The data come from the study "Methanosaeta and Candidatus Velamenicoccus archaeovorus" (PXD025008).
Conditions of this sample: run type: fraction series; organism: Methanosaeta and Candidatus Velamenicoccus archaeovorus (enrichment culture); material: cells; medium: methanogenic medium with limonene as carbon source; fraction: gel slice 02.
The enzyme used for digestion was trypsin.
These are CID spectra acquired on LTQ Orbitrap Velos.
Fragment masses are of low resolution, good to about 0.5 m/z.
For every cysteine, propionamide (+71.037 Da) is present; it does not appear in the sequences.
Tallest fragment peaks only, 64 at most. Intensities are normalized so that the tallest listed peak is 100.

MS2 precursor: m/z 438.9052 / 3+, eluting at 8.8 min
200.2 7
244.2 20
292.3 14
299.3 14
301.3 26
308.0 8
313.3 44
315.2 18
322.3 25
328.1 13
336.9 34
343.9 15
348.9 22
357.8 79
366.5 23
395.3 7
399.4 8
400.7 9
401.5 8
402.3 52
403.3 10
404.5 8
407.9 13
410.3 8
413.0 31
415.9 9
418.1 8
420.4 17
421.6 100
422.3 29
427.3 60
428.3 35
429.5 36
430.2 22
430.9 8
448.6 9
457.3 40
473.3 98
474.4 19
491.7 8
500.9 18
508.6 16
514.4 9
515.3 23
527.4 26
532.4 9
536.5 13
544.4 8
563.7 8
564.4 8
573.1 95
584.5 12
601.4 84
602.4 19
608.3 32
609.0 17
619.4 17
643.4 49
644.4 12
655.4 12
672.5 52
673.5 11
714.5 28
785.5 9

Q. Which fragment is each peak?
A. 244.2 y2; 315.2 y3; 402.3 y4; 473.3 y5; 601.4 y6; 301.3 y6++; 672.5 y7; 336.9 y7++; 400.7 y8++; 544.4 y11++; 299.3 b3; 515.3 b5; 643.4 b6; 322.3 b6++; 714.5 b7; 357.8 b7++; 457.3 b9++; 500.9 b10++; 536.5 b11++; 410.3 b4-H2O; 313.3 b6-H2O++; 348.9 b7-H2O++; 200.2 a2; 403.3 y4 isotope; 474.4 y5 isotope; 602.4 y6 isotope; 644.4 b6 isotope; 673.5 y7 isotope

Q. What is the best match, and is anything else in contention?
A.
1. KVAESQAQASAPK [secure, 99%]

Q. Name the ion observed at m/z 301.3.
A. The m/z 301.3 peak is y6++, meaning the last 6 residues (QASAPK), charge 2+.

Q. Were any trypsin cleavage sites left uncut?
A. Yes; the enzyme missed 1, after K1.

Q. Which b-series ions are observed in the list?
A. b3, b5, b6, b7, b9, b10 and b11.